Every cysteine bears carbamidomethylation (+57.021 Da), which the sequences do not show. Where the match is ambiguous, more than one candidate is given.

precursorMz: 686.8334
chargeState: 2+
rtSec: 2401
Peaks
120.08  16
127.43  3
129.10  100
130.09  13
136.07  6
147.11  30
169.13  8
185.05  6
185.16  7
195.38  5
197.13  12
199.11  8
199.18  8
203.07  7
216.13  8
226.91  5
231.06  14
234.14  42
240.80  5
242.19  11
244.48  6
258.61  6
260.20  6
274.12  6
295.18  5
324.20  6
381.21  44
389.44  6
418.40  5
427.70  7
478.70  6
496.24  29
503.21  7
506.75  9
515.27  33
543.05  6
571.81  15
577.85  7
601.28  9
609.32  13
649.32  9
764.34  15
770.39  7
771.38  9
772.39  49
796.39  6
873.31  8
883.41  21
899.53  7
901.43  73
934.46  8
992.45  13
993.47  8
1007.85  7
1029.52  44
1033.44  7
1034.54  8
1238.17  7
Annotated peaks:
ion	m/z
y(1)-H2O	129.10
y(7)	901.43
y(6)	772.39
y(3)	381.21
y(8)	1029.52
y(2)	234.14
y(8)^2+	515.27
y(1)	147.11
y(4)	496.24
y(7)-H2O	883.41
immonium F	120.08
y(9)^2+	571.81
b(6)	764.34
b(2)	231.06
b(8)	992.45
y(5)	609.32
y(1)-NH3	130.09
internal IK	242.19
b(5)	601.28
y(8)-NH3^2+	506.75
y(2)-H2O	216.13
a(2)	203.07
immonium Y	136.07
Ranking:
#1 DDIKEYLDFSK: secure
Chemical formula: C62H93N13O22; Monoisotopic mass: 1371.6558 Da; Precursor mass error: -2.6 ppm; Intensity explained: 72%; Backbone bonds with an ion: 9 of 10; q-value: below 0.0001; From protein: Peptidase S45, penicillin amidase (Fjoh_0502, A5FMN7); Organism: Flavobacterium johnsoniae; Neutral mass: 1371.652 Da; Order taken from the database: none

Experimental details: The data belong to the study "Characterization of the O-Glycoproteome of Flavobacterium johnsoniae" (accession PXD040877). The sample material stems from Flavobacterium johnsoniae UW101. Sample conditions: strain: UW101; extract: SDS-PAGE gel bands, trypsin digest. Digestion of the proteins employed trypsin. Measured on Orbitrap Fusion Lumos.